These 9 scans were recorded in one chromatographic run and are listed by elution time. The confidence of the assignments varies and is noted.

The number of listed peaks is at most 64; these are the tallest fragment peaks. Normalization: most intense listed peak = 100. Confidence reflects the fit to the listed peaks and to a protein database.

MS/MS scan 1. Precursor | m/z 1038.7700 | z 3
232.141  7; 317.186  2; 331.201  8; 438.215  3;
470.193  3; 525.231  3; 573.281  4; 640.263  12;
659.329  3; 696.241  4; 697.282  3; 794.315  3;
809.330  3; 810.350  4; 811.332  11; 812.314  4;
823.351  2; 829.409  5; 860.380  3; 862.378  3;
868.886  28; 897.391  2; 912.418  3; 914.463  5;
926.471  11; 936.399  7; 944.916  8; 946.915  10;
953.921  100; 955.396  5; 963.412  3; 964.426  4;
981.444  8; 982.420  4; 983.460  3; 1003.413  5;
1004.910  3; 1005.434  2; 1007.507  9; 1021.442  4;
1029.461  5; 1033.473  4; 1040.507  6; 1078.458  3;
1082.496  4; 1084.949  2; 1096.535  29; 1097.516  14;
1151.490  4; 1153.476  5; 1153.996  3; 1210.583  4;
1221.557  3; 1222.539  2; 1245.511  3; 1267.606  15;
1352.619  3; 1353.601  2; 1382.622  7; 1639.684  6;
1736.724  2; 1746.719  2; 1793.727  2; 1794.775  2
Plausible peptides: {"C[Carbamidomethyl]EHSQ[Ammonia-loss]ALHC[Carbamidomethyl]HPEAC[Carbamidomethyl]GPDATC[Carbamidomethyl]VNRPDGR": 0.35, "anything else": 0.65}
Peaks accounted for:
- 936.399: y17++
- 232.141: y2
- 1153.476: y20++
- 573.281: y10++
- 696.241: b6
- 809.330: b7
- 823.351: y15++
- 1084.949: y19++

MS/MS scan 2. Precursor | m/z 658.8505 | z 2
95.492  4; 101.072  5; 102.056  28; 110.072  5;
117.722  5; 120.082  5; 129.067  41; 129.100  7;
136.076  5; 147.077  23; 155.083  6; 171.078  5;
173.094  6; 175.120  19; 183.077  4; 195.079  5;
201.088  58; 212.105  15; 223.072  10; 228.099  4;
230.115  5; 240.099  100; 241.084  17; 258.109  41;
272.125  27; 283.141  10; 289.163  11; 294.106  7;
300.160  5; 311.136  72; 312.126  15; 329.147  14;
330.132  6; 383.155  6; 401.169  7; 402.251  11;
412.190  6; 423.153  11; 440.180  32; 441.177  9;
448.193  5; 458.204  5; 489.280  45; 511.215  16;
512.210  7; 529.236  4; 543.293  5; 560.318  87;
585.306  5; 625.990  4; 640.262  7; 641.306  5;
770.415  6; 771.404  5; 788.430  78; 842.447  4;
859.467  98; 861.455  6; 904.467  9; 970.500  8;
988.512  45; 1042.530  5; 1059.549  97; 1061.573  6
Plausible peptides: unassigned

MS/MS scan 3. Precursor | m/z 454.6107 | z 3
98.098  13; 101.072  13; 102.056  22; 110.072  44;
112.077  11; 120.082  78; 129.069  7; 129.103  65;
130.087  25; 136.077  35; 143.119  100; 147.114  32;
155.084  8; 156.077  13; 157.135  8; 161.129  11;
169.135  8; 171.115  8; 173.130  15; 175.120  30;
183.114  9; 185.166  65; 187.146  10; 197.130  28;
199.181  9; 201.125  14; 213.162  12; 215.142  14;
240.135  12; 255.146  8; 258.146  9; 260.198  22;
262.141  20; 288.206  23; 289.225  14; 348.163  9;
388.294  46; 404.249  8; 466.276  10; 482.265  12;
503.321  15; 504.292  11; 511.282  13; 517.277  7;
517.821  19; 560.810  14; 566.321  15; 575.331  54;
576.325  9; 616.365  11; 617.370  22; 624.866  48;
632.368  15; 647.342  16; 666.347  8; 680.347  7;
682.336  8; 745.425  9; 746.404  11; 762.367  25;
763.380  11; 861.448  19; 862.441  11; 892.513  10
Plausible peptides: {"LVDK[Methyl]FLEDVK[Methyl]K": 0.85, "anything else": 0.15}
Modified residues: methylation on K4 and methylation on K10
Bond coverage: 10 of 10
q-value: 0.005
Peaks accounted for:
- 120.082: F immonium
- 129.103: y1-H2O
- 185.166: a2
- 575.331: y9++
- 624.866: y10++
- 388.294: y3
- 147.114: y1
- 130.087: y1-NH3
- 102.056: E immonium
- 617.370: b5
- 517.821: y8++
- 503.321: y4
- 632.368: y5
- 566.321: y9-H2O++
- 289.225: y2
- 213.162: b2
- 892.513: y7

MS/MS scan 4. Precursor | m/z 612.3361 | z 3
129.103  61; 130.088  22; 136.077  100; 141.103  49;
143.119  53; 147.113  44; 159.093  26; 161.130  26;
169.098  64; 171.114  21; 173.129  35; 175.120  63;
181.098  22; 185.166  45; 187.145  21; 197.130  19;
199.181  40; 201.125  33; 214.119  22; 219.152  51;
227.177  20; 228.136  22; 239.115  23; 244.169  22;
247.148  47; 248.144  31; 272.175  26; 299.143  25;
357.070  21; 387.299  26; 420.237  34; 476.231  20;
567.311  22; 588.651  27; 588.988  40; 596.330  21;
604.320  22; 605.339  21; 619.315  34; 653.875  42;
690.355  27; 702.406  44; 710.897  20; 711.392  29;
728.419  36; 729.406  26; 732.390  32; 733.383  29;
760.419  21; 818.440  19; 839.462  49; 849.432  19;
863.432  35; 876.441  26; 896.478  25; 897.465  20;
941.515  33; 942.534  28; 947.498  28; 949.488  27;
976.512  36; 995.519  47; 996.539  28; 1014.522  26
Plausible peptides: no reliable match

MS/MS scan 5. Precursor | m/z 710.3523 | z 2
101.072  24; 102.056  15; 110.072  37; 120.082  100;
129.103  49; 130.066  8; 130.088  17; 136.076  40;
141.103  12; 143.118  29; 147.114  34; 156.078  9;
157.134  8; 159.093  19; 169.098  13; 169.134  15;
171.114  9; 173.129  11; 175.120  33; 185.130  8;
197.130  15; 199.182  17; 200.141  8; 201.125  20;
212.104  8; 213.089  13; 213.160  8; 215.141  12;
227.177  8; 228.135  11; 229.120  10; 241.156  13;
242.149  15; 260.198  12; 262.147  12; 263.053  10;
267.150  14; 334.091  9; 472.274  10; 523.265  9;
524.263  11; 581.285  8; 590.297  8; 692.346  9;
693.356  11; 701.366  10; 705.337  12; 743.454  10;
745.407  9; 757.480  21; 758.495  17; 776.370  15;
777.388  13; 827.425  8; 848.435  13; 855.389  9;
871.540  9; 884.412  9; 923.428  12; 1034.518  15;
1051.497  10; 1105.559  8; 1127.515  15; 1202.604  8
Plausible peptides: {"[Formyl]-VLQQFADNDVSR": 0.60, "anything else": 0.40}
Peaks accounted for:
- 120.082: F immonium
- 175.120: y1
- 101.072: Q immonium
- 776.370: y7
- 241.156: b2
- 262.147: y2
- 923.428: y8
- 1051.497: y9
- 213.160: a2
- 590.297: y5

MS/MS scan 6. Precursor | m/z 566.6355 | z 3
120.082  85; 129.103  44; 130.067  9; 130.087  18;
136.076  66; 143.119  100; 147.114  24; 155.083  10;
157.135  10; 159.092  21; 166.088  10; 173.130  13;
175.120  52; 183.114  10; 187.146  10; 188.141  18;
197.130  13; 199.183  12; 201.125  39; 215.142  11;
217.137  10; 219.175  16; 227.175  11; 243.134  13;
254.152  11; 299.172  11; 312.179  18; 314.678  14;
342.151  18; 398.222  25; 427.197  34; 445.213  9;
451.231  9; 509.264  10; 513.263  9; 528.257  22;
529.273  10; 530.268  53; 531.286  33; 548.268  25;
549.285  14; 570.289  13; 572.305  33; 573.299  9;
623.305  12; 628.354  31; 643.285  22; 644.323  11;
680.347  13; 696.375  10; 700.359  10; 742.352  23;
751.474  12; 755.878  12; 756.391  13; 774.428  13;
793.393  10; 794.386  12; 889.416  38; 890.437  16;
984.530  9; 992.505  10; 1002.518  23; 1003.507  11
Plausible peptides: {"[Carbamidomethyl]-LQLFHLFVDSEHR": 0.75, "anything else": 0.25}
Peaks accounted for:
- 143.119: a1
- 120.082: F immonium
- 175.120: y1
- 889.416: y7
- 398.222: internal LFH
- 742.352: y6
- 1002.518: y8
- 643.285: y5
- 528.257: y4
- 312.179: y2
- 570.289: y9++
- 755.878: y12-NH3++
- 299.172: b2
- 696.375: b5
- 700.359: y11++
- 445.213: y7++

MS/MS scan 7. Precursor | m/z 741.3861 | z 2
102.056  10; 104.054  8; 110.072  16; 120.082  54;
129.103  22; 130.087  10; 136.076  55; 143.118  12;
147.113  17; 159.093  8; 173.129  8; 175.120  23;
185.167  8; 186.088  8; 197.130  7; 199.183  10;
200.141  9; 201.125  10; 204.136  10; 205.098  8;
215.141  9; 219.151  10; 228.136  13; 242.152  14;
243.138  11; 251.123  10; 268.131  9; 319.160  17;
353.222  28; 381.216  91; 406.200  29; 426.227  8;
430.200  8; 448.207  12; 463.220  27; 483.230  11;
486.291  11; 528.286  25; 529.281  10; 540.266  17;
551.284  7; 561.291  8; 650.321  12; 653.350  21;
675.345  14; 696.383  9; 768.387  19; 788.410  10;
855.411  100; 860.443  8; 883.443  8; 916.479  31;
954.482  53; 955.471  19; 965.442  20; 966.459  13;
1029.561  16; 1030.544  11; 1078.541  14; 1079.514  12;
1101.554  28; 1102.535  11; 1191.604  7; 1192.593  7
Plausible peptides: {"LD[Dehydrated]GLFVSDLNGGHR": 0.85, "anything else": 0.15}
Modified residues: dehydration on D2
Bond coverage: 9 of 13
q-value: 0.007
Peaks accounted for:
- 855.411: y8
- 381.216: b4
- 120.082: F immonium
- 954.482: y9
- 353.222: a4
- 1101.554: y10
- 528.286: b5
- 175.120: y1
- 653.350: y6
- 768.387: y7
- 540.266: y5
- 110.072: H immonium
- 228.136: internal LN
- 200.141: internal LN-CO
- 268.131: b3
- 696.383: b7-H2O
- 430.200: internal SDLN
- 426.227: y4
- 551.284: y10++

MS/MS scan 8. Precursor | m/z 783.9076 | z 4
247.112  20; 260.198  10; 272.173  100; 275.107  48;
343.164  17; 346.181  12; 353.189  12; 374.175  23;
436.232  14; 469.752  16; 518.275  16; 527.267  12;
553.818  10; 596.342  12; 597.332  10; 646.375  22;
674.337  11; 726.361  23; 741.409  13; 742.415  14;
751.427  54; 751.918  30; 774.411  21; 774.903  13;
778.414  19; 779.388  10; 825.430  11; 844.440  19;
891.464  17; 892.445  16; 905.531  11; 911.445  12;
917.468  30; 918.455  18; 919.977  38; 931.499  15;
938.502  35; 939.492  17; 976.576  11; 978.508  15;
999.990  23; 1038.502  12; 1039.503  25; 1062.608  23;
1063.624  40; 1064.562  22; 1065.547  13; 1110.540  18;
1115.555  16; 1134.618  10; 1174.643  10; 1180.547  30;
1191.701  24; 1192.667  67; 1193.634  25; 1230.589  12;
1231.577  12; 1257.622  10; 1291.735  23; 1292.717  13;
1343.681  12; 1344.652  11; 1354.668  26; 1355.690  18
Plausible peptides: {"LGGDPEK[Methyl]INPVC[Carbamidomethyl]PADLVIDHSIQVDFNR": 0.25, "LGGDPE[Methyl]KINPVC[Carbamidomethyl]PADLVIDHSIQVDFNR": 0.10, "anything else": 0.65}
Positional isomers that this scan does not fully resolve.
Peaks accounted for, taking the likeliest candidate:
- 919.977: y16++
- 938.502: b9
- 999.990: y17++
- 778.414: y13++
- 343.164: b4
- 891.464: y7
- 469.752: b9++
- 1115.555: y9
- 518.275: b10++
- 978.508: y8
- 436.232: y3
- 1230.589: y10
- 1343.681: y11
- 911.445: y16-NH3++
- 596.342: internal PEK[Methyl]IN
- 1134.618: b11
- 779.388: precursor-H2O++++

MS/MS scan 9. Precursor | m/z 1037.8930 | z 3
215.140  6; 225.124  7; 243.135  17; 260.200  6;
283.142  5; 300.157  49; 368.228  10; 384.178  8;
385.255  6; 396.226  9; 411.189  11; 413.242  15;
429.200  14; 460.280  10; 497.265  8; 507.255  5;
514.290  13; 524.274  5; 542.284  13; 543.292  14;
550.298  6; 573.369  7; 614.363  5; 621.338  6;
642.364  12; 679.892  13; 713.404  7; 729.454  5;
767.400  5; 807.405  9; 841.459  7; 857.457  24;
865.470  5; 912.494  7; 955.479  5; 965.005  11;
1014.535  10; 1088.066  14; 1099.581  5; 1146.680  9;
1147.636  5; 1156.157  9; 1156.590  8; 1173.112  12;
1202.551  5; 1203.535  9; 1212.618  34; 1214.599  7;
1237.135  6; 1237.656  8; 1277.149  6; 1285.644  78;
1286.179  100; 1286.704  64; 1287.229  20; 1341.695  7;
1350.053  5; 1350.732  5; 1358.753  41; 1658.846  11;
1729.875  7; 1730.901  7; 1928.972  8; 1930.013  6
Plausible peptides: {"GLELEPGAGLFVAQAGGADPDK[Methyl]FQGVIAELK": 0.80, "anything else": 0.20}
Peaks accounted for:
- 300.157: b3
- 1358.753: y12
- 413.242: b4
- 543.292: internal PGAGLF
- 1088.066: y21++
- 514.290: a5
- 679.892: y12++
- 542.284: b5
- 1173.112: y23++
- 965.005: y19++
- 1658.846: y16
- 1014.535: y20++
- 460.280: y4
- 396.226: internal PGAGL
- 1146.680: y10
- 1928.972: y19
- 1341.695: y27-NH3++
- 573.369: y5
- 260.200: y2
- 1277.149: y26-NH3++
- 1237.135: y25++
- 283.142: internal PGAG
- 524.274: b5-H2O
- 729.454: y7
- 865.470: y17++
- 767.400: b8

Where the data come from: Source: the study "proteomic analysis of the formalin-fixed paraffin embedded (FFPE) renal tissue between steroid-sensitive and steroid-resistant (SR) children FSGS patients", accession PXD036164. Sample species: Homo sapiens. Conditions of this sample: material: kidney biopsy, formalin-fixed paraffin-embedded; clinical group: focal segmental glomerulosclerosis (children). The proteins had been digested by trypsin. Acquired on Q Exactive HF with HCD.